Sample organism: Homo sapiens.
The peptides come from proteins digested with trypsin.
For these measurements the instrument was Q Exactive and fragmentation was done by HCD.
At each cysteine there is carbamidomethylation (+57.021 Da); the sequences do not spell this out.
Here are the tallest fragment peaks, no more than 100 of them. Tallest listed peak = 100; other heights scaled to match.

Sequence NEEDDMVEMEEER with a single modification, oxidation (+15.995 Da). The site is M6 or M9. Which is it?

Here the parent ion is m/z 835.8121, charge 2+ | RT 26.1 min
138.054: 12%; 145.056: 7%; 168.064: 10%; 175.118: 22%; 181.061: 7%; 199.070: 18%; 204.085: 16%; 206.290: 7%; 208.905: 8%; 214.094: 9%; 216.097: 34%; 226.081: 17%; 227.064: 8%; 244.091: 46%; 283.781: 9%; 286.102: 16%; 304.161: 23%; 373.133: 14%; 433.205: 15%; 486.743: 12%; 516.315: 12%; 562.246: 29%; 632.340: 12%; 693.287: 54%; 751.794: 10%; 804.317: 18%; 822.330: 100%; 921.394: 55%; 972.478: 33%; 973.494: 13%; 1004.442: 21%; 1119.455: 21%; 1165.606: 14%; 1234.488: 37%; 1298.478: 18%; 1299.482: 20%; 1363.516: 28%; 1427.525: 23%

The site is M6, and the peptide is written NEEDDM(ox)VEMEEER. A fit to y5 at 693.287, y6 at 822.330 and y7 at 921.394 is obtained with M6 and not with M9.

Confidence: 0.99
Fragment assignments: 175.118 [y1], 216.097 [a2], 226.081 [b2-H2O], 227.064 [b2-NH3], 244.091 [b2], 304.161 [y2], 373.133 [b3], 433.205 [y3], 562.246 [y4], 693.287 [y5], 804.317 [y6-H2O], 822.330 [y6], 921.394 [y7], 1119.455 [y9-CH4SO], 1234.488 [y10-CH4SO], 1298.478 [y10], 1299.482 [y10 iso1], 1427.525 [y11]